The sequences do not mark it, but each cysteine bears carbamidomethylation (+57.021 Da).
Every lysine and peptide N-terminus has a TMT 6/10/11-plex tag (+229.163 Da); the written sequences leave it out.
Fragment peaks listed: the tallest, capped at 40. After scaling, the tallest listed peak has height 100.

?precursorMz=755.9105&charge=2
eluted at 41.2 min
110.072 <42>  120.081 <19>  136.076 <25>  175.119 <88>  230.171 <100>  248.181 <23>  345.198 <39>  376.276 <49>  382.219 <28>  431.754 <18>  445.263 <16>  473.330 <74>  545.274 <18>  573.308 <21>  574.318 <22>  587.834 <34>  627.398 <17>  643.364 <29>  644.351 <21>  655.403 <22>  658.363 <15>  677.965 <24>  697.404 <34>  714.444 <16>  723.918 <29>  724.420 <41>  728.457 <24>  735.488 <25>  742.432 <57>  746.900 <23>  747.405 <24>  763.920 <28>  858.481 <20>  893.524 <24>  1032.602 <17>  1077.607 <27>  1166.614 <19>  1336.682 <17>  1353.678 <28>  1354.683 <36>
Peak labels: imm. Y at 136.08 | y1 at 175.12 | whole tag at 230.17 | b1 at 345.20 | b3 at 573.31 | b4 at 644.35 | parent-H2O^2 at 746.90 | parent-H2O^2 13C at 747.41 | b6 at 858.48 | y10 at 1166.61 | b10 at 1336.68
Sequences that fit:
1) DVEALTLYSDR | fairly high
Modified residues: only the fixed ones; Matched intensity: 32%

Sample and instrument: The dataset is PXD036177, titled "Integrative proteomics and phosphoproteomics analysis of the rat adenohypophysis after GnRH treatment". Taxon: Rattus norvegicus. The protein sample was treated with trypsin for digestion. Instrument used: Q Exactive HF. Fragmentation used: HCD.